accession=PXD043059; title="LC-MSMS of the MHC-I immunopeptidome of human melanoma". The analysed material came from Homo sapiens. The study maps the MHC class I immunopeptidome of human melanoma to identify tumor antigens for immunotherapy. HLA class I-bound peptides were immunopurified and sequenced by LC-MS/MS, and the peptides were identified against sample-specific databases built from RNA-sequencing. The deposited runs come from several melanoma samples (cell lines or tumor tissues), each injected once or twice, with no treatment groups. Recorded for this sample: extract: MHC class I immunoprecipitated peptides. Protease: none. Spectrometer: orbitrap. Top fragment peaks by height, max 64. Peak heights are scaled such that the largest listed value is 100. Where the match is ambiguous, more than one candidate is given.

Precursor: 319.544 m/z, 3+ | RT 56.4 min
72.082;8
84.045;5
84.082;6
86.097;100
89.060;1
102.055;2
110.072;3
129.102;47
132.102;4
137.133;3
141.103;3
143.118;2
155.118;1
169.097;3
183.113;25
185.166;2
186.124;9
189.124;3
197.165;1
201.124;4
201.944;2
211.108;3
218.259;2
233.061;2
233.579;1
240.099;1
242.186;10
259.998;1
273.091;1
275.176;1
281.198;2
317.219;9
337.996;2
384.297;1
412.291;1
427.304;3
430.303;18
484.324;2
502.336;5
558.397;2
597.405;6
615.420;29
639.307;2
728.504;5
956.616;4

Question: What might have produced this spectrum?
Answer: EVIGKLKGL (prob. 99%)

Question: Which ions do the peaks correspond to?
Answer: 86.097 = immonium L/I, 615.420 = y6, 430.303 = y4, 242.186 = int KL, 317.219 = y3, 186.124 = int GK, 72.082 = immonium V, 84.082 = immonium K-NH3, 84.045 = immonium E-H2O, 728.504 = y7, 956.616 = precursor, 201.124 = a2, 132.102 = y1, 189.124 = y2, 427.304 = int GKLK, 211.108 = b2-H2O, 102.055 = a1, 558.397 = y5, 412.291 = y4-H2O

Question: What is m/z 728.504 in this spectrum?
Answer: m/z 728.504 corresponds to y7, i.e. the last 7 residues (IGKLKGL), charge 1+.